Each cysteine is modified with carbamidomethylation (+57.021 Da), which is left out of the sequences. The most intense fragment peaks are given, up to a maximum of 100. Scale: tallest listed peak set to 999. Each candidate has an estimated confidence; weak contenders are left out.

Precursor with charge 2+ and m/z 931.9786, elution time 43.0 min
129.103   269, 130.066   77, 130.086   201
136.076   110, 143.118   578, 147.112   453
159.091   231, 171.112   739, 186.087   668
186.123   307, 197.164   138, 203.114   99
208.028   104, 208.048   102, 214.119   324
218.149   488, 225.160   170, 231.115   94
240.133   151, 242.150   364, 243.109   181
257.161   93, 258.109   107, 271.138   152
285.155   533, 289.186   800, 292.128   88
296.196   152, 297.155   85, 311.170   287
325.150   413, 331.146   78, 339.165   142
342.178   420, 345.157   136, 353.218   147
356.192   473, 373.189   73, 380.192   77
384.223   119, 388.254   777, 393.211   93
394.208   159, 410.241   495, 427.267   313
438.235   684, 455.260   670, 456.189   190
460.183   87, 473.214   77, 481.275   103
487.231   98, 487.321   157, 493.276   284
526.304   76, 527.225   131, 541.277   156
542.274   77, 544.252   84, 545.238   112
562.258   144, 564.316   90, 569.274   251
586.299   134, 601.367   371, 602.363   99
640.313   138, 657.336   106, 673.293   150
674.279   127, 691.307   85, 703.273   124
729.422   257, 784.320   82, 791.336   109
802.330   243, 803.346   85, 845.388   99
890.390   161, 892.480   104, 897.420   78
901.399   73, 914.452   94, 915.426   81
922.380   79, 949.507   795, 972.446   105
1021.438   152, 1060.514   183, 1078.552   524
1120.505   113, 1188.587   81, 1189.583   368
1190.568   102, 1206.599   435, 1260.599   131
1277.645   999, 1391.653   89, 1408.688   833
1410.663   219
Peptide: GIANVMAQEGYQNVVAAK
Probability correct: 0.99
Close rivals: none
Calculated mass: 1861.9356 Da; Precursor mass error: +3.8 ppm; Explained intensity: 67%; Bonds covered: 16 of 17; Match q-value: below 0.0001
Ion assignments: {"129.103": "y1-H2O", "130.086": "y1-NH3", "136.076": "immonium Y", "143.118": "a2", "147.112": "y1", "171.112": "b2", "186.087": "int(AN)", "186.123": "int(NV-CO)", "214.119": "int(NV)", "218.149": "y2", "231.115": "int(VM)", "242.150": "b3", "243.109": "int(QN)", "258.109": "int(QE)", "285.155": "int(ANV)", "289.186": "y3", "292.128": "int(YQ)", "339.165": "b4-NH3", "342.178": "int(QNV)", "345.157": "int(NVM)", "356.192": "b4", "384.223": "int(NVVA)", "388.254": "y4", "427.267": "a5", "438.235": "b5-NH3", "455.260": "b5", "460.183": "int(MAQE)", "487.321": "y5", "569.274": "b6-NH3", "586.299": "b6", "601.367": "y6", "640.313": "b7-NH3", "657.336": "b7", "729.422": "y7", "892.480": "y8", "897.420": "b9-NH3", "949.507": "y9", "1078.552": "y10", "1188.587": "y11-H2O", "1189.583": "y11-NH3", "1206.599": "y11", "1277.645": "y12", "1391.653": "y13-NH3", "1408.688": "y13"}

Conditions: Digestion enzyme: trypsin. Instrument and fragmentation method: Q Exactive, HCD.